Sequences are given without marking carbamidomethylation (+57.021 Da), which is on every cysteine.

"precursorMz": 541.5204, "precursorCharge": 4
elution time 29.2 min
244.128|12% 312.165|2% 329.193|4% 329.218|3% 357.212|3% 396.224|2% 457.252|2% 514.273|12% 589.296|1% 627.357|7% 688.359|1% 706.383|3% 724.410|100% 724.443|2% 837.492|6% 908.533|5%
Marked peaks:
y5 589.296
y6 688.359
ID: MRHSEVTLDDKYVLEDGR
Posterior probability: 0.60
Other candidates: none of these, probability 0.40
Neutral mass: 2162.052 Da
Probably mixed in: TAALPLGQPGR, charge 2, m/z 540.81; its peaks: b3 244.128, y3 329.193, b4 357.212, y4 457.252, y5 514.273, y6 627.357, y7 724.410, y8 837.492, y9 908.533

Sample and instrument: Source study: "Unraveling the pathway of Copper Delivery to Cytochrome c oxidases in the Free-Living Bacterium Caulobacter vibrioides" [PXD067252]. Sample species: Caulobacter vibrioides NA1000. The protease here was trypsin. The mass spectrometer used for acquisition was timsTOF Pro.